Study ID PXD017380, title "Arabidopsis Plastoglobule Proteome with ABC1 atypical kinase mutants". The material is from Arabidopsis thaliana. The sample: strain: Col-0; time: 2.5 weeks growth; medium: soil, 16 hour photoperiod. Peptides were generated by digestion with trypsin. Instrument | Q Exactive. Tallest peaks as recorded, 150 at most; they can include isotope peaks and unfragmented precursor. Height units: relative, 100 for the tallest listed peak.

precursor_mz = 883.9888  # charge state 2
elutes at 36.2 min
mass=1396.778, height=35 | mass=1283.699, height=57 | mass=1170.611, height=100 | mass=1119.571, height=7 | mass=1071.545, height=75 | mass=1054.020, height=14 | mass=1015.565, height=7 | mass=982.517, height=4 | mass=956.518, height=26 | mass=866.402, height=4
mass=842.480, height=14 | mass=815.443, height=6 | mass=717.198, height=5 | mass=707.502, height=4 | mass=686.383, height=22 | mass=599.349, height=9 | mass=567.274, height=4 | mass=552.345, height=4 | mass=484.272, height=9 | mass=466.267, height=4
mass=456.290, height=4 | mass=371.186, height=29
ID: LEQLLVDNGVSPEVVR
How sure: almost certain, 99%
Mods: none
Theoretical neutral mass: 1765.9574 Da
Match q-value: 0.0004
Peaks accounted for:
- 599.349: y5
- 686.383: y6
- 842.480: y8
- 956.518: y9
- 1071.545: y10
- 1170.611: y11
- 1283.699: y12
- 1396.778: y13
- 371.186: b3
- 484.272: b4
- 982.517: b9
- 466.267: b4-H2O